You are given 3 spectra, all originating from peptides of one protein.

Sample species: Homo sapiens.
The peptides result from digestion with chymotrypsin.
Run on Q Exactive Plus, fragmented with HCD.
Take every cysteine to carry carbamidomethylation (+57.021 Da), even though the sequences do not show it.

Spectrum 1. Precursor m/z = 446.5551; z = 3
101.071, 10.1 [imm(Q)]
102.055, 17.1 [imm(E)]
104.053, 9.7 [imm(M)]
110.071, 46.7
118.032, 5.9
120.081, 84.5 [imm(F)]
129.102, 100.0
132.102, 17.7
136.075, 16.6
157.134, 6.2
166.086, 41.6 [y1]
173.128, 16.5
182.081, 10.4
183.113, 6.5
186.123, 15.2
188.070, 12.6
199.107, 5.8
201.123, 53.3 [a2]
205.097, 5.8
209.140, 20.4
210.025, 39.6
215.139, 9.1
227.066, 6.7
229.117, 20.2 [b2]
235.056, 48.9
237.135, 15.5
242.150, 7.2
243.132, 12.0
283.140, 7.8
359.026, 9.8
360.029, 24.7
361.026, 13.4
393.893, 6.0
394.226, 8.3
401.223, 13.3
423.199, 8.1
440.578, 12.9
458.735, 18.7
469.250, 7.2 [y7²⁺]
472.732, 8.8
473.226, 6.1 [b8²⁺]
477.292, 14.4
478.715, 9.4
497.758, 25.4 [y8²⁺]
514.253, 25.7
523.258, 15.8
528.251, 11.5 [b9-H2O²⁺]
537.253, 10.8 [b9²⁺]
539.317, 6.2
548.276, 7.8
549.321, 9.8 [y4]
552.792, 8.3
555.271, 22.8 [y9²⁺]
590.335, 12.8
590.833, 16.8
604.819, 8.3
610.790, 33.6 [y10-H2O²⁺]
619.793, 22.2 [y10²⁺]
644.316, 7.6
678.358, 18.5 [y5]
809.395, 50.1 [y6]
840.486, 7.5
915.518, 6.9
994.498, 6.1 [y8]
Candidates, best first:
  VEDGKMERQVF	confident

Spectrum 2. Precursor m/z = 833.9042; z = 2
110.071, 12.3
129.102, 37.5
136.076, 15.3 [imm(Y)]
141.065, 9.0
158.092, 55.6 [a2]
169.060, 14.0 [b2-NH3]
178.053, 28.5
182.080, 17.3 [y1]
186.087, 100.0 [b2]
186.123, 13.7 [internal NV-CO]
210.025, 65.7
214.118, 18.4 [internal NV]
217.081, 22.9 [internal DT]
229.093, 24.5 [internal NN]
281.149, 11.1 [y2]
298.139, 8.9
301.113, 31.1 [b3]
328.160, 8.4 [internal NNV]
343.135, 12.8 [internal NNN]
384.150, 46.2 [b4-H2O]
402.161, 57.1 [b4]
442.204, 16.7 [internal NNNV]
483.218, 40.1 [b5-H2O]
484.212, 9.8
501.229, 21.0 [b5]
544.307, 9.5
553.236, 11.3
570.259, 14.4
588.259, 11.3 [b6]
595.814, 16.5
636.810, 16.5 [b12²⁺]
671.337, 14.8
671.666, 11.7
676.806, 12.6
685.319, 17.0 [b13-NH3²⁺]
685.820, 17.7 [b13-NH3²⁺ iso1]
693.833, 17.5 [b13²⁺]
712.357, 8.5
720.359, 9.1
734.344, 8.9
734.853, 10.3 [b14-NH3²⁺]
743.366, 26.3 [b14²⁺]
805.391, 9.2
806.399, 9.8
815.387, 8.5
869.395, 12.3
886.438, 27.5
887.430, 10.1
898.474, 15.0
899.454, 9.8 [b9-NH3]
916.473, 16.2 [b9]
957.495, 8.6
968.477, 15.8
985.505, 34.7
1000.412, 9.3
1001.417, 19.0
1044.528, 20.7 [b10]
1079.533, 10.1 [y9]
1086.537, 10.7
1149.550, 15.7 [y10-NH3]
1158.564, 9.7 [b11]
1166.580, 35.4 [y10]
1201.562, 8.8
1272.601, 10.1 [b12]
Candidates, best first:
  NADTVSSKLQNNNVY	confident

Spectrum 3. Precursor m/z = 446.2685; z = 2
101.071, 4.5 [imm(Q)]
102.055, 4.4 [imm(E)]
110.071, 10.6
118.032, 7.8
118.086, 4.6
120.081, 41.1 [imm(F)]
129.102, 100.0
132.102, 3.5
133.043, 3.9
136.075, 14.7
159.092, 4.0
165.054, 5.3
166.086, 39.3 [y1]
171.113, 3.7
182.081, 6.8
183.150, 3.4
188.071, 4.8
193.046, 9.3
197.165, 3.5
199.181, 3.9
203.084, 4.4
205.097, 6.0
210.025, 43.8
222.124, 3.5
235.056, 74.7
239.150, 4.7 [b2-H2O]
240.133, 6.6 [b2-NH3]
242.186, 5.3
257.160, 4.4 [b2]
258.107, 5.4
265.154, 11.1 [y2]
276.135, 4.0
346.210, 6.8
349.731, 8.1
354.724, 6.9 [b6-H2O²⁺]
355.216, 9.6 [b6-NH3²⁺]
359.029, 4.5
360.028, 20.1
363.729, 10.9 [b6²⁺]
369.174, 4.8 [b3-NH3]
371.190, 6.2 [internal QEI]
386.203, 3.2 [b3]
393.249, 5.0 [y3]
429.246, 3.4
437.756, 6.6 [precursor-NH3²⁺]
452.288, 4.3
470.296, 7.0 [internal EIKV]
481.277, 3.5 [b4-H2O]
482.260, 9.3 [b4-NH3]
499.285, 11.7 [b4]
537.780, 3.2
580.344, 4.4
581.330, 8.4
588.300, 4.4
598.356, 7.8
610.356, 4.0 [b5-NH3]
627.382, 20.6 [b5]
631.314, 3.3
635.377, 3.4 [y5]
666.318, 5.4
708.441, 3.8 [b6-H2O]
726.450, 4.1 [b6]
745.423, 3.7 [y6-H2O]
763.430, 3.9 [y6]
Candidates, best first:
  KQEIKVF	confident

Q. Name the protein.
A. AP-2 complex subunit beta (AP2B1, P63010).

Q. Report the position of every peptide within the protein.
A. KQEIKVF (318-324), VEDGKMERQVF (827-837), NADTVSSKLQNNNVY (860-874).

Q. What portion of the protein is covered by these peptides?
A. 4% of the sequence (33 out of 937 residues).